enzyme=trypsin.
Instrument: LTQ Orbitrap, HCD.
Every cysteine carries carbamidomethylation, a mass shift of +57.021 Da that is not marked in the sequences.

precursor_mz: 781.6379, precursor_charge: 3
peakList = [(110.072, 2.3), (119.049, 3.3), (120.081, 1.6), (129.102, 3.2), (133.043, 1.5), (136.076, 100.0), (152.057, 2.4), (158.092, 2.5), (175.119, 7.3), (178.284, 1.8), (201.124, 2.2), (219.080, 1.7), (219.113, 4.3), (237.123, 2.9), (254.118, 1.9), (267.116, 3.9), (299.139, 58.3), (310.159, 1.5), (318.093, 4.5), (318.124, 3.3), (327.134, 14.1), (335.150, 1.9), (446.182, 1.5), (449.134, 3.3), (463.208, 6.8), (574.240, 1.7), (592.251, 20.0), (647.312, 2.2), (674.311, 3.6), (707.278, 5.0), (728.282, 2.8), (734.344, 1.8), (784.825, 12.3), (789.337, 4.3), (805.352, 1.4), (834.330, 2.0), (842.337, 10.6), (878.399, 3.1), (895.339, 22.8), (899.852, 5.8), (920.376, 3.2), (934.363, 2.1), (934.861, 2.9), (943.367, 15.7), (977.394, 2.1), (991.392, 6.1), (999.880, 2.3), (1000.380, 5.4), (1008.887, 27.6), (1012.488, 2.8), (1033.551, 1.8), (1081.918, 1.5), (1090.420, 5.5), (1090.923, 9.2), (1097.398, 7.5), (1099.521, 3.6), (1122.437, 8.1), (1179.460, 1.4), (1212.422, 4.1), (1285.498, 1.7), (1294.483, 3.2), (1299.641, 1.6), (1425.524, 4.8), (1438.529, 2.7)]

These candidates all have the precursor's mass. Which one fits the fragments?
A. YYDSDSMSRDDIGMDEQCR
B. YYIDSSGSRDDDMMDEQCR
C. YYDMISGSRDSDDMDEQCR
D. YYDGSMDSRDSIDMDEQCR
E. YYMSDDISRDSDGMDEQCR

Candidate E, YYMSDDISRDSDGMDEQCR.

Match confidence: 99%
Fragment matches: {"y1": 175.119, "y2": 335.150, "y3": 463.208, "y4": 592.251, "y5": 707.278, "y7": 895.339, "y9": 1097.398, "y10": 1212.422, "y12(2+)": 728.282, "y13(2+)": 784.825, "y14(2+)": 842.337, "y15(2+)": 899.852, "y16(2+)": 943.367, "y17(2+)": 1008.887, "y18(2+)": 1090.420, "b2": 327.134, "y1-NH3": 158.092, "y2-NH3": 318.124, "y3-NH3": 446.182, "y4-H2O": 574.240, "y12-NH3": 1438.529, "y16-H2O(2+)": 934.363, "y16-NH3(2+)": 934.861, "y17-H2O(2+)": 999.880, "y17-NH3(2+)": 1000.380, "a2": 299.139, "int(IS)": 201.124, "int(MS)": 219.080, "int(SDD)": 318.093, "int(MSDD)": 449.134, "Imm-C(cam)": 133.043, "Imm-Y": 136.076, "y18(2+) isotope": 1090.923}